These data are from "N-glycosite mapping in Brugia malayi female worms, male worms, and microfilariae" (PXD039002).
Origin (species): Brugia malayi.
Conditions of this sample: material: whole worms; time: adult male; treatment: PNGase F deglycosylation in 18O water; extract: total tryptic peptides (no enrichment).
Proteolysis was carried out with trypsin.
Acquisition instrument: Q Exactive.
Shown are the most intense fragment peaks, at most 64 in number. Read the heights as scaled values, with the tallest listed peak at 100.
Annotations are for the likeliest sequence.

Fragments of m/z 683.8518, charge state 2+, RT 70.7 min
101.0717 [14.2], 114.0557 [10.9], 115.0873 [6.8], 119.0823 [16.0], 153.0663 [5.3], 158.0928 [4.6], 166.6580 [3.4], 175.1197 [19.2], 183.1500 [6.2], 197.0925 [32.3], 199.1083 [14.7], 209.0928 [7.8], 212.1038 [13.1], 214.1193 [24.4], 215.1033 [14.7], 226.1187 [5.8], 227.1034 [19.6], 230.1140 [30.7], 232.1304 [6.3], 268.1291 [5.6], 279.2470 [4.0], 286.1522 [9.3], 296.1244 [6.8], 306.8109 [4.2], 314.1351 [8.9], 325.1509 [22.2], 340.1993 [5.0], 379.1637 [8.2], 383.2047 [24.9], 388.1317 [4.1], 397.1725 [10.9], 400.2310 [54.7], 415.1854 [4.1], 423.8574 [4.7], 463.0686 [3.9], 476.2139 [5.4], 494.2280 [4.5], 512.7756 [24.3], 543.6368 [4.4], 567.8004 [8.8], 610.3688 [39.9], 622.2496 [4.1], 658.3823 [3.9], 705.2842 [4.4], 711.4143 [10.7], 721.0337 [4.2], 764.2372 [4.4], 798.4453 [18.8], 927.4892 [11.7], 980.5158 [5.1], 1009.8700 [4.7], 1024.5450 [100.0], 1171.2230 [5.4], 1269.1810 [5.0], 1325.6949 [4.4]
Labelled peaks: 175.12 (y1 +R); 400.23 (y3 +PQ); 610.37 (y5 +PI); 711.41 (y6 +T); 798.45 (y7 +S); 927.49 (y8 +E); 1024.55 (y9 +P); 512.78 (y9^2); 114.06 (b1 +(+42.01)-A); 215.10 (b2 +T); 158.09 (y1-NH3); 286.15 (y2-NH3); 383.20 (y3-NH3); 567.80 (y10-H2O^2); 197.09 (b2-H2O); 325.15 (b3-H2O); 199.11 (int. TP); 209.09 (int. PE-H2O); 212.10 (int. TQ-H2O); 226.12 (int. QP); 227.10 (int. PE); 230.11 (int. TQ); 296.12 (int. PES-H2O); 314.14 (int. PES); 415.19 (int. PEST); 101.07 (immonium Q)
Likeliest peptide: (+42.01)-ATQPESTPIPQR
How sure: high
Calculated mass: 1365.6888 Da
Mass error: +0.1 ppm
Explained intensity: 75%
Bonds covered: 9 of 11
Source protein: ATP-dependent 6-phosphofructokinase (Bm8557, A0A0H5S2N9)
Organism: Brugia malayi